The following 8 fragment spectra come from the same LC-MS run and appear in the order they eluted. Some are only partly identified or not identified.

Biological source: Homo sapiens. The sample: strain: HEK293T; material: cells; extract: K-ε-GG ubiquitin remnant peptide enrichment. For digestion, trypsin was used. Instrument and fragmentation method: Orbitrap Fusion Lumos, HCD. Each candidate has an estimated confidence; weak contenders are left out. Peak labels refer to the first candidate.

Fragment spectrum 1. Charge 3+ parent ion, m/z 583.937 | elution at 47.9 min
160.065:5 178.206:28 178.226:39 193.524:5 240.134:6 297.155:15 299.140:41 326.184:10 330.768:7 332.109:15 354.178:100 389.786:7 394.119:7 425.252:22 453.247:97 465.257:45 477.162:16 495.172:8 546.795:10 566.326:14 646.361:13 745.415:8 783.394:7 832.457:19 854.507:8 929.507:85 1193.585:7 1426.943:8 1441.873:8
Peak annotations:
299.140	a2
332.109	int(DDT)
465.257	y7^2
495.172	int(YDDT)
546.795	y8^2
646.361	y4
745.415	y5
832.457	y6
929.507	y7
First choice: YYDDTYPSVK[GG]EQK 75%; YYDDTYPSVKEQK[GG] 15%

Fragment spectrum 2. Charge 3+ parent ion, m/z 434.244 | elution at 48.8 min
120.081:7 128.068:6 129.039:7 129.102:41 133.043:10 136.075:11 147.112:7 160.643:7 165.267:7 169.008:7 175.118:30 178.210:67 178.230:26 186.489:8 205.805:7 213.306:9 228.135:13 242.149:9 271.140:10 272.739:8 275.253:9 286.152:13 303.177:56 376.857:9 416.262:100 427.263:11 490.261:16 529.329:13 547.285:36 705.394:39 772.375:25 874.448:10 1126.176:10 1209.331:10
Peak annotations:
133.043	imm C(cam)
175.118	y1
286.152	y2-NH3
303.177	y2
416.262	y3
427.263	b3
772.375	b6
874.448	y7
First choice: LK[GG]AAC[Carbamidomethyl]NLLQR 99%
Formula: C54H97N19O16S | Theoretical neutral mass: 1299.7081 Da

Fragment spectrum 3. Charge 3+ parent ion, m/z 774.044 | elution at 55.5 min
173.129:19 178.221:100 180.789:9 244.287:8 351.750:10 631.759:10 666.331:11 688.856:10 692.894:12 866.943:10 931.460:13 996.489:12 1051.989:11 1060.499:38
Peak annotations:
173.129	a2
688.856	y10^2
866.943	y13^2
931.460	y14^2
1051.989	y16-NH3^2
1060.499	y16^2
First choice: TVEEEDQIFLDGQENK[GG]RR 60%

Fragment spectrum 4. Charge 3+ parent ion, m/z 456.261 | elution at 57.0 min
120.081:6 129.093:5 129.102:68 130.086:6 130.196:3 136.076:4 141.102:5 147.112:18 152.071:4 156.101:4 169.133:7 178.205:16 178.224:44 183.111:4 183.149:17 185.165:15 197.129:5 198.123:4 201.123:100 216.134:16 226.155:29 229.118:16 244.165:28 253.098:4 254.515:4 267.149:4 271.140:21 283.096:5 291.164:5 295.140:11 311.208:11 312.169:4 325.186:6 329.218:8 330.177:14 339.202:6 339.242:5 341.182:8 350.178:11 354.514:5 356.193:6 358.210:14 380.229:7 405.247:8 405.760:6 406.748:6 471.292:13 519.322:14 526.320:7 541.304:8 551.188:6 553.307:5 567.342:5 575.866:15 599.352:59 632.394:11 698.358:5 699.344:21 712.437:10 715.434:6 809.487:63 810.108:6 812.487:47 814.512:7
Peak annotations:
129.102	y1-H2O
130.086	y1-NH3
147.112	y1
201.123	a2
226.155	y2-H2O
229.118	b2
244.165	y2
325.186	int(LNP)
339.202	int(PIGA)
341.182	y3-NH3
356.193	int(GALN)
358.210	y3
405.247	y8^2
471.292	y4
526.320	y9^2
553.307	b10-H2O^2
599.352	y6
712.437	y7
809.487	y8
First choice: DLSK[GG]PIGALNPK 99%
Formula: C60H103N17O19 | Theoretical neutral mass: 1365.7616 Da

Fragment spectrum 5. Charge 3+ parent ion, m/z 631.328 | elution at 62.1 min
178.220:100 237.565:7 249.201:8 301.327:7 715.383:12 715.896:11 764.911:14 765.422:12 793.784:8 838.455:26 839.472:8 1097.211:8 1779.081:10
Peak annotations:
715.383	y11^2
764.911	y12^2
838.455	y13^2
First choice: SEFVILRDEK[GG]WGGNK 50%; SEFVILRDEKWGGNK[GG] 10%

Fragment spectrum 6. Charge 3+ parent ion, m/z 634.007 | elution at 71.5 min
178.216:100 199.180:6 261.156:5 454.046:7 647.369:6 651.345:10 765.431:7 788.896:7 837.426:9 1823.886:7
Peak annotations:
199.180	a2
651.345	y4
788.896	y12^2
837.426	y13^2
First choice: LLPPEDTQELIFK[GG]DK 50%; LLPPEDTQELIFKDK[GG] 10%

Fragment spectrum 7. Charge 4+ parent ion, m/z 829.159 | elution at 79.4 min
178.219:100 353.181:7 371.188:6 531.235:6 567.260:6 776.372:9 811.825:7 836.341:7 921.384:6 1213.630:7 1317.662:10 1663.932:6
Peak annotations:
531.235	b11^2
567.260	b6
836.341	b9
1213.630	y10
First choice: SHAAEAPGDPQAAASLLAPMDVGEEPLEK[GG]AAR 60%

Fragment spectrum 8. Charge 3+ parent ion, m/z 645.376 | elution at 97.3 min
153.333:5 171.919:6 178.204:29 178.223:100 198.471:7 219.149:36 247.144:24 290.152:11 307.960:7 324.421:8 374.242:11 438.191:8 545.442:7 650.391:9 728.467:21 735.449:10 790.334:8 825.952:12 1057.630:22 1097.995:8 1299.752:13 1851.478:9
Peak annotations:
219.149	a2
247.144	b2
290.152	int(FAA)
374.242	y3
650.391	y10^2
728.467	y6
735.449	y12^2
1057.630	y9
1299.752	y10
First choice: FVFAAVK[GG]DTILQLNLK 90%
Formula: C91H148N22O24 | Theoretical neutral mass: 1933.1037 Da